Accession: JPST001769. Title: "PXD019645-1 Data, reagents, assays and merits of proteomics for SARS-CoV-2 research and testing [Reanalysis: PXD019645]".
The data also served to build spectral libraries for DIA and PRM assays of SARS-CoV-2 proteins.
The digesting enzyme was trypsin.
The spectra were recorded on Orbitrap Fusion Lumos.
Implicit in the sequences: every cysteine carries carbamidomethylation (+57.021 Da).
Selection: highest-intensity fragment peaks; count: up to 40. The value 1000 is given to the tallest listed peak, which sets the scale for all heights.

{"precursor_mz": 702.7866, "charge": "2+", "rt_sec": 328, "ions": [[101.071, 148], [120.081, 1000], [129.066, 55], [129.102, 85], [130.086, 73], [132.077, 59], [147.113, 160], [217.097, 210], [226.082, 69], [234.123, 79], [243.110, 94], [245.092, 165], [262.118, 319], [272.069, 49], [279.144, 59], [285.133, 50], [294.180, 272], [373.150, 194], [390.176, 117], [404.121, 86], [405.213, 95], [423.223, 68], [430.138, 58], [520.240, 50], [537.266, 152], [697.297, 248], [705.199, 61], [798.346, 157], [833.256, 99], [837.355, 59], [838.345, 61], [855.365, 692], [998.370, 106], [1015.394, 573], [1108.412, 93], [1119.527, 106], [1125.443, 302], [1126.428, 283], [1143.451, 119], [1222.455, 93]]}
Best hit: FNQCGTCNEFK, firm
Modified residues: only the fixed ones | Calculated mass: 1403.5598 Da | Precursor mass error: -0.8 ppm | Share of listed intensity explained: 84% | Bond coverage: 9 of 10 | Order not shown by the fragments: F1-N2
Assigned peaks:
m/z 101.071: immonium Q
m/z 120.081: immonium F
m/z 129.102: y(1)-18
m/z 130.086: y(1)-17
m/z 147.113: y(1)
m/z 234.123: a(2)
m/z 243.110: NQ internal
m/z 245.092: b(2)-17
m/z 262.118: b(2)
m/z 294.180: y(2)
m/z 373.150: b(3)-17
m/z 390.176: b(3)
m/z 404.121: CNE internal
m/z 405.213: y(3)-18
m/z 423.223: y(3)
m/z 520.240: y(4)-17
m/z 537.266: y(4)
m/z 697.297: y(5)
m/z 798.346: y(6)
m/z 837.355: y(7)-18
m/z 838.345: y(7)-17
m/z 855.365: y(7)
m/z 998.370: y(8)-17
m/z 1015.394: y(8)
m/z 1125.443: y(9)-18
m/z 1126.428: y(9)-17
m/z 1143.451: y(9)